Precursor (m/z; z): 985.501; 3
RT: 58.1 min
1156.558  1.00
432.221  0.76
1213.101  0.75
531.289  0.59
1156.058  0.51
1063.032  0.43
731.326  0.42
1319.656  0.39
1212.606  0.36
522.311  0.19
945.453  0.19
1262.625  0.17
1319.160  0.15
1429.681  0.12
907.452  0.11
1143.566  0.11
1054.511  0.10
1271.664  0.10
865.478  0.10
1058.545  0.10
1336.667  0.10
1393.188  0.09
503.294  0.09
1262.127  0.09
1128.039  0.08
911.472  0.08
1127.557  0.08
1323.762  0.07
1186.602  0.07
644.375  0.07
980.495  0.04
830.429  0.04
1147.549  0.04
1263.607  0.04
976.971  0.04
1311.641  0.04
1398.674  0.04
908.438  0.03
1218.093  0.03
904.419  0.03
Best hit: (+57.02)-IFNVIGEPVDEQGEVKYDETLPIHR, probability 70%
Peaks accounted for:
1156.558  1.00 <y20^2+i>
432.221  0.76 <b3>
1213.101  0.75 <y21^2+i>
531.289  0.59 <b4>
1156.058  0.51 <y20^2>
1063.032  0.43 <y18^2>
731.326  0.42 <?>
1319.656  0.39 <y23^2+i>
1212.606  0.36 <y21^2>
522.311  0.19 <y4>
945.453  0.19 <?>
1262.625  0.17 <y22^2+i>
1319.160  0.15 <y23^2>
1429.681  0.12 <?>
907.452  0.11 <y15^2>
1143.566  0.11 <y9>
1054.511  0.10 <y18-17^2>
1271.664  0.10 <y10>
865.478  0.10 <y7>
1058.545  0.10 <?>
1336.667  0.10 <?>
1393.188  0.09 <?>
503.294  0.09 <a4>
1262.127  0.09 <y22^2>
1128.039  0.08 <?>
911.472  0.08 <?>
1127.557  0.08 <y19^2>
1323.762  0.07 <?>
1186.602  0.07 <?>
644.375  0.07 <b5>
980.495  0.04 <y8>
830.429  0.04 <b7>
1147.549  0.04 <y20-17^2>
1263.607  0.04 <?>
976.971  0.04 <?>
1311.641  0.04 <?>
1398.674  0.04 <b12>
908.438  0.03 <?>
1218.093  0.03 <?>
904.419  0.03 <?>

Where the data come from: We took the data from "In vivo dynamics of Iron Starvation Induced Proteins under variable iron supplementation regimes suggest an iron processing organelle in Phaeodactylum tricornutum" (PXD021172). Sample: Phaeodactylum tricornutum. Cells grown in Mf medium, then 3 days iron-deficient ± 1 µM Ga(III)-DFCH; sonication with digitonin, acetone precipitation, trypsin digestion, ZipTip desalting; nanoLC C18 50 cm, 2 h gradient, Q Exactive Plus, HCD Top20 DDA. Experimental condition: material: cells. Cleavage enzyme: trypsin. Spectra from Q Exactive Plus.